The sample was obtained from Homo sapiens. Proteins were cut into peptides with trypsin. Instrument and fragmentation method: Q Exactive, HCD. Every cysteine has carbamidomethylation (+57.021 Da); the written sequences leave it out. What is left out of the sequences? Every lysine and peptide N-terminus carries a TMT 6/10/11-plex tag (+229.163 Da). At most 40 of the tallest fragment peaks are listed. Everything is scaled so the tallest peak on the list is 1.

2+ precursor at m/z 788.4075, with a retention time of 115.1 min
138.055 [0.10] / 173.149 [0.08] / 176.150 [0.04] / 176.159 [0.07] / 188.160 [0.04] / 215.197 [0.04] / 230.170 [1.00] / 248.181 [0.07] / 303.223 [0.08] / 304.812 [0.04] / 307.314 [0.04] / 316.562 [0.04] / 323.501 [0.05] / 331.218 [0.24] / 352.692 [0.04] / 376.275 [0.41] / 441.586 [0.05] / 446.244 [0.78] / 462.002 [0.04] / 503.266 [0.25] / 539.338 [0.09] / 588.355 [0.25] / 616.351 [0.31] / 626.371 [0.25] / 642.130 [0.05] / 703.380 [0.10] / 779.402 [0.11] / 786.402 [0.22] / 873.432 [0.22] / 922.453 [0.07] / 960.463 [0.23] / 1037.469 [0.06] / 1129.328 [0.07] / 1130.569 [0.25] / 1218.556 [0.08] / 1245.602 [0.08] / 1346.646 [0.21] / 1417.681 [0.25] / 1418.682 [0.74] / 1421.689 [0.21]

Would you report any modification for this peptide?
No, none to report.

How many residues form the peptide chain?
Residues: 10.

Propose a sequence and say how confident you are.
TDGLSSCSYK
Estimated probability: 0.99

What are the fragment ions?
{"230.17": "cleaved tag", "446.24": "b2", "376.28": "y1", "616.35": "b4", "626.37": "y3", "503.27": "b3", "588.36": "a4", "1130.57": "y8", "331.22": "b1", "960.46": "y6", "873.43": "y5", "786.40": "y4", "779.40": "precursor-H2O++", "703.38": "b5", "539.34": "y2", "303.22": "a1", "1245.60": "y9", "1037.47": "b8"}

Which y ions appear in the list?
y1, y2, y3, y4, y5, y6, y8 and y9.

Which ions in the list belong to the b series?
b1, b2, b3, b4, b5 and b8.

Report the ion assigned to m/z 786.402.
m/z 786.402 is assigned as y4, that is, the last 4 residues (CSYK), charge 1+.

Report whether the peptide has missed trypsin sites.
There are none.